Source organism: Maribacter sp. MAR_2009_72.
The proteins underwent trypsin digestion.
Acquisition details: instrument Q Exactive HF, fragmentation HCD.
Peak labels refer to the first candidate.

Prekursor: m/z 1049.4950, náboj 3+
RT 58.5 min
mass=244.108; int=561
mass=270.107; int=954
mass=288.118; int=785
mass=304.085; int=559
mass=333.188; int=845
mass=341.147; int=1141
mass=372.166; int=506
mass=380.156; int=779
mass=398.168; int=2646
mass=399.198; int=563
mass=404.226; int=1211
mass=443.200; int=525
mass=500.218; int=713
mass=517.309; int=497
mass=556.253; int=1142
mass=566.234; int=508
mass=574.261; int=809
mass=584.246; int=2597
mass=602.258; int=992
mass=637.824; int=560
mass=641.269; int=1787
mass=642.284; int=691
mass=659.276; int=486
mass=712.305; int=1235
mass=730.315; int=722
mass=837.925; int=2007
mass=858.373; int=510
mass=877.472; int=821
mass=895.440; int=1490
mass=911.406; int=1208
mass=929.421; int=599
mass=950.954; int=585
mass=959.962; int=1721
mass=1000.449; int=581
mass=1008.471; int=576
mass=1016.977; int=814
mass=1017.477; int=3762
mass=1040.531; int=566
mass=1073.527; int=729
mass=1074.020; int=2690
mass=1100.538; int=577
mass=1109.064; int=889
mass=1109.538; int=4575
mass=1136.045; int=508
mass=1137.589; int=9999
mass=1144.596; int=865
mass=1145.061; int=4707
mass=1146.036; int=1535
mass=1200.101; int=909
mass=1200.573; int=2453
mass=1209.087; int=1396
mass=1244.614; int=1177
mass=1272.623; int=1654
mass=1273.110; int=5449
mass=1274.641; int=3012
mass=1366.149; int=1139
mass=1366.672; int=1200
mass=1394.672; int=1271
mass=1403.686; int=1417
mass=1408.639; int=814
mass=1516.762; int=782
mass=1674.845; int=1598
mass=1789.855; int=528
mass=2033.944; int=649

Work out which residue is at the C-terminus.
Residue: arginine (R).

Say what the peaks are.
  333.188 y3
  404.226 y4
  517.309 y5
  877.472 y9
  1040.531 y10
  1137.589 y11
  1274.641 y12
  637.824 y12^2
  1403.686 y13
  1516.762 y14
  1674.845 y16
  837.925 y16^2
  1789.855 y17
  895.440 y17^2
  959.962 y18^2
  2033.944 y19
  1017.477 y19^2
  1074.020 y20^2
  1109.538 y21^2
  1145.061 y22^2
  1209.087 y23^2
  1244.614 y24^2
  1273.110 y25^2
  1366.149 y26^2
  1394.672 y27^2
  288.118 b3
  602.258 b6
  659.276 b7
  730.315 b8
  858.373 b9
  929.421 b10
  1000.449 b11
  950.954 y18-H2O^2
  1008.471 y19-H2O^2
  1100.538 y21-H2O^2
  1136.045 y22-H2O^2
  1200.573 y23-NH3^2
  270.107 b3-H2O
  341.147 b4-H2O
  398.168 b5-H2O
  584.246 b6-H2O
  641.269 b7-H2O
  712.305 b8-H2O
  911.406 b10-H2O
  574.261 a6
  244.108 int(GW)
  372.166 int(AGWG)

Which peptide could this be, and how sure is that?
EGTAGWGAQAAIDEN(deam)GTLEHPYSTTAIAGTR [firm]

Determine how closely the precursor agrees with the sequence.
From the calculated m/z, 1049.4936, an error of +1.4 ppm follows.

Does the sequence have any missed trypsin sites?
No site was missed.